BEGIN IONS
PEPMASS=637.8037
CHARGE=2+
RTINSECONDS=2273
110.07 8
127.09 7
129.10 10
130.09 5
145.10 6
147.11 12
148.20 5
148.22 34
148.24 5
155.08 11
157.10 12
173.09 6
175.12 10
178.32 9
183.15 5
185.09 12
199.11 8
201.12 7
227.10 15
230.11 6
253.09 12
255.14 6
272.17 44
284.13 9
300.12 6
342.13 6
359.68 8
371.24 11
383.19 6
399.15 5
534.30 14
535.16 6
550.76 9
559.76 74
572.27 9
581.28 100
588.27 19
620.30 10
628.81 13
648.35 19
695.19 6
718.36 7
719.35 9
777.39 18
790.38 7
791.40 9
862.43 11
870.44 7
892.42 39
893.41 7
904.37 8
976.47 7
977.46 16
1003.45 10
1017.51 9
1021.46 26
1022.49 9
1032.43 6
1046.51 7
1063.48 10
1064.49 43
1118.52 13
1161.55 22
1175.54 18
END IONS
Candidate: VGPEDENYVPR (99%)
Chemical formula: C55H83N15O20; Precursor error: -0.8 ppm; Bonds covered: 10 of 10; From protein: Uncharacterized protein (FGENESH: predicted gene_14.122, A0A0K3CTZ1); Taxon: Rhodotorula toruloides; Neutral mass: 1273.593 Da; Residues whose order the peaks leave open: none
Peak identities:
559.76 → y9++
272.17 → y2
892.42 → y7
1021.46 → y8
588.27 → y10++
648.35 → y5
777.39 → y6
1175.54 → y10
227.10 → internal-PE
534.30 → y4
1118.52 → y9
628.81 → precursor-H2O++
157.10 → b2
155.08 → internal-GP
371.24 → y3
129.10 → a2
175.12 → y1
1003.45 → b9
284.13 → internal-GPE
550.76 → y9-H2O++
904.37 → b8
199.11 → internal-PE-CO
127.09 → internal-GP-CO
383.19 → b4
255.14 → y2-NH3
342.13 → internal-PED
399.15 → internal-GPED

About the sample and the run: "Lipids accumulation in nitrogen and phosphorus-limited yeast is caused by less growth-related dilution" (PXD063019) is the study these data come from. The study's record names Yarrowia lipolytica and Rhodotorula toruloides. Experimental condition: strain: IFO0880; material: cells; method: label-free data-dependent acquisition, Orbitrap Fusion Lumos. Protein digestion was performed with trypsin. The spectra were recorded with HCD fragmentation.